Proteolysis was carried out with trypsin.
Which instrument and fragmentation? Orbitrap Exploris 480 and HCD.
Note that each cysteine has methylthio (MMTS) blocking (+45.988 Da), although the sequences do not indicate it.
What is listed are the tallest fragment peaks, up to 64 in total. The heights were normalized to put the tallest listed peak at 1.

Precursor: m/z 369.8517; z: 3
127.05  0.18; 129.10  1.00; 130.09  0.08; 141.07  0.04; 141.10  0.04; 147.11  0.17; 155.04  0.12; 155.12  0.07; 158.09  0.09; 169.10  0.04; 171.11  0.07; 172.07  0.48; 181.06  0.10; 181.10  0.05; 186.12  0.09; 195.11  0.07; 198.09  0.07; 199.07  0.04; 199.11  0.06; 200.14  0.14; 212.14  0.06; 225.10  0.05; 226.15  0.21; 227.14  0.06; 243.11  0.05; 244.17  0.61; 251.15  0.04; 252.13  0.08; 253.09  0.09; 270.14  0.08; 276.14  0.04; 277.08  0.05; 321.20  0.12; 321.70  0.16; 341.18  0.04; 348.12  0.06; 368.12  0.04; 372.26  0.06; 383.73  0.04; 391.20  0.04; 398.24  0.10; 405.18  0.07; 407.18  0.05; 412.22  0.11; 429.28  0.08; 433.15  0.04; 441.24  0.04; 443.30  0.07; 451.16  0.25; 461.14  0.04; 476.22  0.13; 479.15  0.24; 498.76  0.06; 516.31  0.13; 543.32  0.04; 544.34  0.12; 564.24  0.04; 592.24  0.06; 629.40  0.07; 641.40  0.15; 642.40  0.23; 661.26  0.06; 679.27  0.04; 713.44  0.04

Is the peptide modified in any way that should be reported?
Yes, the peptide has cyclisation to pyroglutamate on the N-terminus.

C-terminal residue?
K (lysine).

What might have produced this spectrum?
(-17.03)-QDDHLSGKPK [0.99]

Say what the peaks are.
{"147.11": "y1 +K", "244.17": "y2 +P", "372.26": "y3 +K", "429.28": "y4 +G", "516.31": "y5 +S", "629.40": "y6 +L", "383.73": "y7++ +H", "441.24": "y8++ +D", "498.76": "y9++ +D", "479.15": "b4", "592.24": "b5 +L", "679.27": "b6 +S", "129.10": "y1-H2O", "130.09": "y1-NH3", "226.15": "y2-H2O", "227.14": "y2-NH3", "461.14": "b4-H2O", "661.26": "b6-H2O", "199.07": "a2", "451.16": "a4", "564.24": "a5", "368.12": "int. DDH"}
Looks chimeric with: KM(+15.99)EALGNAPTAKPK (4+), giving b2 276.14, b3 405.18, y4 443.30, b4 476.22, y5 544.34, y6 641.40